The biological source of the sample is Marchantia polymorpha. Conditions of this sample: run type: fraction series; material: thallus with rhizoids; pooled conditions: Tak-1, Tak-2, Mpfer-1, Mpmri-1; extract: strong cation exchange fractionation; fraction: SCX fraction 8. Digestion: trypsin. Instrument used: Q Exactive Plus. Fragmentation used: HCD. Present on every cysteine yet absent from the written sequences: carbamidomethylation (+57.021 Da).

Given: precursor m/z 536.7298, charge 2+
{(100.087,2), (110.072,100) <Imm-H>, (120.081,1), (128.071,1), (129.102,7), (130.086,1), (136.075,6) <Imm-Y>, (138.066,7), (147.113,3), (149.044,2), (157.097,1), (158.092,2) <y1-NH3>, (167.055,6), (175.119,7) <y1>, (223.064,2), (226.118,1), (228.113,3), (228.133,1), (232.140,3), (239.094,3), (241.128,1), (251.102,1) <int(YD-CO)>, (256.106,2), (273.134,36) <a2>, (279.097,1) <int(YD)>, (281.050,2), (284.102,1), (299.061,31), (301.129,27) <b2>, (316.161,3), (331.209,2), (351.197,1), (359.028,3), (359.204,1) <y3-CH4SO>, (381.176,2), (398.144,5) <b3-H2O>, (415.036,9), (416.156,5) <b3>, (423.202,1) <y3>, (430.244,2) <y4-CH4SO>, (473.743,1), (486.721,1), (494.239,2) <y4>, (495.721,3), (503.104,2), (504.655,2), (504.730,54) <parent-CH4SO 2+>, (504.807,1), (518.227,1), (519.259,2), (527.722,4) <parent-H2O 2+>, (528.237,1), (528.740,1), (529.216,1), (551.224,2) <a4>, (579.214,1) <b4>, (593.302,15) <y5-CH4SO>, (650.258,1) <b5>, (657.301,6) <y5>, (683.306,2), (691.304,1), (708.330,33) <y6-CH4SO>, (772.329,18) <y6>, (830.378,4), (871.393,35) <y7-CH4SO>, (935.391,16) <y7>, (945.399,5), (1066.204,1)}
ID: HYDYATM[+15.9949]R - very strong, 99%
Calculated mass: 1071.4444 Da
Matched intensity: 75%
Bond coverage: 6 of 7
Protein match: Serine hydroxymethyltransferase (AXG93_3384s1220, A0A176WEH5)
Protein positions: 244-251
Species: Marchantia polymorpha
Stretches of unproven order: T6-M7